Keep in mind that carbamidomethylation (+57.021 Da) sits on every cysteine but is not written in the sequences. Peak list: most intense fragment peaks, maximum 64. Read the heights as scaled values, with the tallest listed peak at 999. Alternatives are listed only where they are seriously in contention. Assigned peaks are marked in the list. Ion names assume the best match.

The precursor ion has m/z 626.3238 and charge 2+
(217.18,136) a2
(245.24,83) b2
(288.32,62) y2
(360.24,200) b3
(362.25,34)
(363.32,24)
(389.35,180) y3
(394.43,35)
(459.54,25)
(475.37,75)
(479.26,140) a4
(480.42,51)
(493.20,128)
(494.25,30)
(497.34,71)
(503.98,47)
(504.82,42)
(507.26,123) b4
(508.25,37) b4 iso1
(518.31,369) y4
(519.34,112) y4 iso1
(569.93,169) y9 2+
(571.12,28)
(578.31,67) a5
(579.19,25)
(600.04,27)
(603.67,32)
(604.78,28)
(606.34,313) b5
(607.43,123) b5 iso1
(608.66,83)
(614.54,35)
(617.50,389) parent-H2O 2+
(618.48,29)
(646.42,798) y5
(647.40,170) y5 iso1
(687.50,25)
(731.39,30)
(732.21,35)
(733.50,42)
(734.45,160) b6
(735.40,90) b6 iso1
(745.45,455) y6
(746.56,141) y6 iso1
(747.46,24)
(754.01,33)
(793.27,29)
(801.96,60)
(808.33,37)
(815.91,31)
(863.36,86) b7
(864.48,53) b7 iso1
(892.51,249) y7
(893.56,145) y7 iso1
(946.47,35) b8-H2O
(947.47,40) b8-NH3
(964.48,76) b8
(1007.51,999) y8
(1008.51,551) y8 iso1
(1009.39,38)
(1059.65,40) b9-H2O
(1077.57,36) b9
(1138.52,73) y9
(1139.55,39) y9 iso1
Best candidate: IMDFVQETLR (95%)
Elemental formula: C55H90N14O17S; Monoisotopic mass: 1250.6329 Da; Mass error: +0.1 ppm; Matched intensity: 85%; Cleavages seen: 9 of 9; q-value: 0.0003; Residues the ladder does not order: none

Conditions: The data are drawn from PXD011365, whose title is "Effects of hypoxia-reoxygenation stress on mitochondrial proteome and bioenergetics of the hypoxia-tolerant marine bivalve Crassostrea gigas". Species: Magallana gigas. The sample: material: gill mitochondria; extract: phosphoprotein-enriched mitochondrial proteins. Protein digestion was performed with trypsin. Fragment masses are of low resolution, good to about 0.5 m/z.